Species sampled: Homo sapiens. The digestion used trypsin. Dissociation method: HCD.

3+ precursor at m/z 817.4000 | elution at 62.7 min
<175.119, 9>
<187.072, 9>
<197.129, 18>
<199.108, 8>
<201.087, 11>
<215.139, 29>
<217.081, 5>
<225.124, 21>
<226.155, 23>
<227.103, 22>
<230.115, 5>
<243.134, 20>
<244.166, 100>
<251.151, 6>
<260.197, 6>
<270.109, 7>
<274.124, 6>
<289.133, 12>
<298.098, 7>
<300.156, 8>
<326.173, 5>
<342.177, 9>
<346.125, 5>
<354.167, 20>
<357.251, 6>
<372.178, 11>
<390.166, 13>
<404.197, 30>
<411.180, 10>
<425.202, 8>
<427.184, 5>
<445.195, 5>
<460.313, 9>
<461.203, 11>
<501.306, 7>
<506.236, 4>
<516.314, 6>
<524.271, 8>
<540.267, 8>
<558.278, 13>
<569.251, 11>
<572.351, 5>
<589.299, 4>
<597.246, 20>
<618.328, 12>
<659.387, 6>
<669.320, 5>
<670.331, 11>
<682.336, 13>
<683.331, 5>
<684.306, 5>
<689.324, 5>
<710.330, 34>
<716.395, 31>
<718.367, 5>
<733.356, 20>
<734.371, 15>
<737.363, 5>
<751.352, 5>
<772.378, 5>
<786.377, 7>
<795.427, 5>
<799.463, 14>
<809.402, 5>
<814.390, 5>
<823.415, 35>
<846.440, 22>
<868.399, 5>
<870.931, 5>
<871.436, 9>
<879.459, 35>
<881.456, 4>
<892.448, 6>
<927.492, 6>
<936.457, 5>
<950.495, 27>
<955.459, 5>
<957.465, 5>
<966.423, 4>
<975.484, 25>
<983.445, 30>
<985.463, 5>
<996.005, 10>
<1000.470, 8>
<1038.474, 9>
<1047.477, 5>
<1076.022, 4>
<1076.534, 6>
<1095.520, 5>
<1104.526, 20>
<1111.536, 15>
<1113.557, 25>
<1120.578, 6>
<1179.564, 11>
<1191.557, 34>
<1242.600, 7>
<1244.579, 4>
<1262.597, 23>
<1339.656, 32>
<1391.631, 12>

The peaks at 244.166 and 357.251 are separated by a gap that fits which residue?
The match is leucine or isoleucine (L/I): gap 113.085, residue mass 113.084.

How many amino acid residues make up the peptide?
Peptide length = 22 residues.

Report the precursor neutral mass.
2449.178 Da, where the mass equals 3 times (m/z − 1.00728).

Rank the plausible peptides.
GEIC[+57.0215]HLLC[+57.0215]KPEYAYGSAGSLPK
How sure: 99%
Close rivals: none close

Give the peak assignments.
187.072 = b2, 199.108 = internal PE-CO, 226.155 = y2-H2O, 227.103 = internal PE, 244.166 = y2, 251.151 = internal HL, 274.124 = internal IC[+57.0215], 289.133 = internal C[+57.0215]K, 298.098 = internal C[+57.0215]H, 300.156 = b3, 357.251 = y3, 390.166 = internal PEY, 411.180 = internal IC[+57.0215]H, 461.203 = internal PEYA, 501.306 = y5, 569.251 = a5, 597.246 = b5, 669.320 = b11^2+, 670.331 = y13^2+, 682.336 = a6, 710.330 = b6, 716.395 = y8, 734.371 = y14^2+, 786.377 = b13^2+, 814.390 = y15^2+, 823.415 = b7, 870.931 = y16^2+, 871.436 = y16^2+ isotope, 879.459 = y9, 950.495 = y10, 983.445 = b8, 996.005 = y18^2+, 1038.474 = b19-H2O^2+, 1047.477 = b19^2+, 1076.022 = y19^2+, 1111.536 = b9, 1113.557 = y11, 1191.557 = b10-NH3, 1242.600 = y12, 1339.656 = y13
Further peaks fit a co-eluting peptide: ELEASEELDTIC[+57.0215]PK, 2+, precursor 817.39. Ions: 243.134 = b2, 372.178 = b3, 404.197 = y3, 618.328 = y5, 733.356 = y6, 846.440 = y7, 975.484 = y8, 1104.526 = y9, 1262.597 = y11, 1391.631 = y12